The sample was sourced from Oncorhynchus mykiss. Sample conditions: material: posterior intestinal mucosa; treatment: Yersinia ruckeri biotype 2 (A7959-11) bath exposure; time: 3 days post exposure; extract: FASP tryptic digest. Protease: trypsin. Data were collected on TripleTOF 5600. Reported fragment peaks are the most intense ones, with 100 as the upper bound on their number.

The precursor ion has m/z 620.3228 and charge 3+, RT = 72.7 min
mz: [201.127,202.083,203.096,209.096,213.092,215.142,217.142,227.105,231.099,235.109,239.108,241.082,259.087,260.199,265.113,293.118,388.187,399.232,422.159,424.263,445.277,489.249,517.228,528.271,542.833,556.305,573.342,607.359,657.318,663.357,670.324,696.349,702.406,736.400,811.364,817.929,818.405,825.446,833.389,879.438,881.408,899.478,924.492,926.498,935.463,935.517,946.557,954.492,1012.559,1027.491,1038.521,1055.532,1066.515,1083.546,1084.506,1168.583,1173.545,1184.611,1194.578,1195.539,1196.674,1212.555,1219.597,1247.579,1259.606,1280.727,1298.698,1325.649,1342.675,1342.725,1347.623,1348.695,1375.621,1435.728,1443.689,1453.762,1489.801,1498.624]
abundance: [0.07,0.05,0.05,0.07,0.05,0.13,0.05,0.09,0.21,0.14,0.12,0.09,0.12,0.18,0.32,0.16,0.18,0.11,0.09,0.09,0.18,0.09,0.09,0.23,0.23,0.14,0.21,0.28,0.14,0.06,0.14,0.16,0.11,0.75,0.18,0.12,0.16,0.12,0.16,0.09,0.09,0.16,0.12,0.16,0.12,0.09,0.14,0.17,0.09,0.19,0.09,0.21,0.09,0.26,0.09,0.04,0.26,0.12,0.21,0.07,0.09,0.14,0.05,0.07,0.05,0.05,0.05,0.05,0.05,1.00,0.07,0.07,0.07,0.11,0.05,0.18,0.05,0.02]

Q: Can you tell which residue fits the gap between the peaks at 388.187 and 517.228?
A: Taking the difference yields 129.041, in agreement with glutamate (E), residue mass 129.043.

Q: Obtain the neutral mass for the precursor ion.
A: A neutral mass of 1857.947 Da follows from (m/z − 1.00728) × 3.

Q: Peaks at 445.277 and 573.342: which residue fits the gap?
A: That is a gap of 128.065, so it matches glutamine (Q) (residue mass 128.059).

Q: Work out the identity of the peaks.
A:
y2 +IK	260.199
y4 +GQ	445.277
y5 +Q	573.342
y9(2+)	542.833
y10(2+) +E	607.359
y11 +E	1342.725
y12(2+) +E	736.400
y13(2+) +Y	817.929
b3 +(pyro)-QIY	388.187
b4 +E	517.228
b9	1173.545
y5-NH3	556.305
y7-H2O(2+)	399.232
y10-NH3	1196.674
y11-NH3(2+)	663.357
y12-H2O	1453.762
b8-NH3	1027.491
internal YEE	422.159

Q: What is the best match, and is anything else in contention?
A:
1. (pyro)-QIYEEELRELQGQIK (0.99)

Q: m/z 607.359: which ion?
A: m/z 607.359 is y10(2+): the last 10 residues (ELRELQGQIK), charge 2+.

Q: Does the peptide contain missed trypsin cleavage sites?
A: 1 (after R8).

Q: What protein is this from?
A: Keratin 5 (A0A8C7UKQ5), residues 305 to 319 (not unique: other genes encoding it, 4).

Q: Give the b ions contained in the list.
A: b3, b4 and b9.